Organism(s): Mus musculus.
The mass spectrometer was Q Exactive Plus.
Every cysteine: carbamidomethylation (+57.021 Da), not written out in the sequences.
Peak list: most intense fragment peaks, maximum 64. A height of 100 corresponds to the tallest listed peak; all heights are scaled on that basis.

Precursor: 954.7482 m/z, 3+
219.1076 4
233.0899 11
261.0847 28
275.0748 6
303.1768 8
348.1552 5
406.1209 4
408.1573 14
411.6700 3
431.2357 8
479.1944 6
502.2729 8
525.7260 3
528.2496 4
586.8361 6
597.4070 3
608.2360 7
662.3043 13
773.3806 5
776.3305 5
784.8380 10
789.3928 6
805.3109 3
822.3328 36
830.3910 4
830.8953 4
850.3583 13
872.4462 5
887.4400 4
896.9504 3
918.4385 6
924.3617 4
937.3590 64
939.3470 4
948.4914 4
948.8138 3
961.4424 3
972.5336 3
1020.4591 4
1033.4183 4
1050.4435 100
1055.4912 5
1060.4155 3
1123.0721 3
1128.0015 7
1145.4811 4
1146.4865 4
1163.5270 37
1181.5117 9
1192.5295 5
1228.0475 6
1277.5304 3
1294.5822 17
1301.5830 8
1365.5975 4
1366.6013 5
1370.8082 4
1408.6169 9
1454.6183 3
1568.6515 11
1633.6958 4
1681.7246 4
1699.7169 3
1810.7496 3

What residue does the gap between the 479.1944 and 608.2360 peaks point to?
For a gap of 129.0416, the match is glutamate (E), with residue mass 129.0426.

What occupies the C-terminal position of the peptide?
Arginine, written R.

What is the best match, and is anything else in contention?
MEFAESQTKELCNMILDCCAQQR (0.99)

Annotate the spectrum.
y2+ (303.1768), EFA internal (348.1552), CNM internal (406.1209), b3+ (408.1573), y6++ (411.6700), y3+ (431.2357), b4+ (479.1944), y4+ (502.2729), y8++ (525.7260), b5+ (608.2360), y5+ (662.3043), b13-NH3++ (776.3305), b13++ (784.8380), b7-H2O+ (805.3109), y6+ (822.3328), b14++ (850.3583), y7+ (937.3590), y16++ (1020.4591), y8-NH3+ (1033.4183), y8+ (1050.4435), y18++ (1128.0015), y9+ (1163.5270), b10+ (1181.5117), y19++ (1192.5295), y20++ (1228.0475), y21++ (1301.5830), y11+ (1408.6169), b12+ (1454.6183), y13+ (1681.7246), b14+ (1699.7169), y14+ (1810.7496)

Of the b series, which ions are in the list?
b3, b4, b5, b10, b12, b13 and b14.

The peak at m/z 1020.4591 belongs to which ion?
m/z 1020.4591: y16++, the last 16 residues (TKELCNMILDCCAQQR), charge 2+.

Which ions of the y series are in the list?
y2, y3, y4, y5, y6, y7, y8, y9, y11, y13, y14, y16, y18, y19, y20 and y21.

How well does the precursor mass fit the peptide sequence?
-1.6 ppm, based on a calculated m/z of 954.7498.